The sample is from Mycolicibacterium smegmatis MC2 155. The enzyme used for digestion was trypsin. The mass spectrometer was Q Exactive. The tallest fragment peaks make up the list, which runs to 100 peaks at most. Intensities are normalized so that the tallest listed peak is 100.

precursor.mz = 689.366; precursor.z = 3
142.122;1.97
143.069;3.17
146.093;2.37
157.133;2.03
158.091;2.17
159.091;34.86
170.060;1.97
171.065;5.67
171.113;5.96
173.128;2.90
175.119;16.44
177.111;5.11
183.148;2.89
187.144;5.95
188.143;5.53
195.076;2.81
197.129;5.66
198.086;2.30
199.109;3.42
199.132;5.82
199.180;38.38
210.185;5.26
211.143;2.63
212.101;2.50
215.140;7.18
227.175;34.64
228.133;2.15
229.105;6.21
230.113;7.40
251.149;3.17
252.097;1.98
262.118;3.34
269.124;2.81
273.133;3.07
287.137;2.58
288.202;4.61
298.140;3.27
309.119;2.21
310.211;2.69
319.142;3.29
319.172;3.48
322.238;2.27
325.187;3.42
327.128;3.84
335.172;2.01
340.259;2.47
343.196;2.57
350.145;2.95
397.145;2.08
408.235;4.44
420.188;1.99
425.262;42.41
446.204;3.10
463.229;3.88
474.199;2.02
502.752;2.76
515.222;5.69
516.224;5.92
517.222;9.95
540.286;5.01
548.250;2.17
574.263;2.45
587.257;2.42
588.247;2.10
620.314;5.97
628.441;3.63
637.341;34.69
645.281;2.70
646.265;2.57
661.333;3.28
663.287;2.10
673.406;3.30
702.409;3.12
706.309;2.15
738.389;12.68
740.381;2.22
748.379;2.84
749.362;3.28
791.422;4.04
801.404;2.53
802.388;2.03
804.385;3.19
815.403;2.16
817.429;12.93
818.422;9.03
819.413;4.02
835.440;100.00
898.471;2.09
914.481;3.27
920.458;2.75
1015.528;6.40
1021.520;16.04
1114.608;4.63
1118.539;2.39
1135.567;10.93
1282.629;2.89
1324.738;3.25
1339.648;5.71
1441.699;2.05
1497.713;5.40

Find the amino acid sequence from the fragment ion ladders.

At charge 3+, a precursor m/z of 689.366 gives a neutral mass of 2065.076 Da.

In the y series, reading runs from the C-terminus and begins at water plus a proton (19.018):
y1 175.119: +156.101 = R
y2 288.202: +113.083 = L/I
y3 425.262: +137.060 = H
y4 540.286: +115.024 = D
y5 637.341: +97.055 = P
y6 738.389: +101.048 = T
y7 835.440: +97.051 = P
y8 1021.520: +186.080 = W
y9 1135.567: +114.047 = N
y10 1282.629: +147.062 = F
y11 1339.648: +57.019 = G
y13 1497.713: +158.065 = a gap that could be A + S, or G + T
Interval from the last y ion to the full peptide (MH+): 568.37 = an unread stretch

b fragments, read from the N-terminus, starting with one proton (1.007):
b2 227.175: +226.168 = a mass that would fit L/I + L/I
b3 340.259: +113.084 = L/I

Joining the ladders at b 340.259 and y 1497.713: 229.12 = a gap that could be Q + T

Together the steps give [226.168]L[229.12][158.065]GFNWPTPDHLR, with each open stretch written as its mass. Leu and Ile weigh the same, so both are written L.

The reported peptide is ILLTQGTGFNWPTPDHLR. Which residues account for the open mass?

226.168 Da is IL, whose residues add up to 226.168.
229.12 Da is TQ, whose residues add up to 229.106.
158.065 Da is GT, whose residues add up to 158.069.
Calculated mass 2065.075 Da; observed 2065.076 Da.

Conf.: 99%
Fragment assignments:
y1-NH3	158.091
immonium W	159.091
PT-CO internal	171.113
y1	175.119
LT-CO internal	187.144
LT-H2O internal	197.129
PT internal	199.109
a2	199.180
TQ-H2O internal	212.101
LT internal	215.140
b2	227.175
TQ internal	230.113
HL internal	251.149
FN internal	262.118
TQG-H2O internal	269.124
TQG internal	287.137
y2	288.202
GFN internal	319.142
y5²⁺	319.172
LTQ-H2O internal	325.187
b3	340.259
LTQ internal	343.196
PDH internal	350.145
y3-NH3	408.235
TGFN internal	420.188
y3	425.262
PDHL internal	463.229
y8-NH3²⁺	502.752
y4	540.286
y5-NH3	620.314
y5	637.341
PTPDHL internal	661.333
y6	738.389
y13²⁺	749.362
y14-H2O²⁺	804.385
y7-H2O	817.429
y7-NH3	818.422
y7	835.440
y16²⁺	920.458
y8	1021.520
y9-NH3	1118.539
y9	1135.567
y10	1282.629
y11	1339.648
y13	1497.713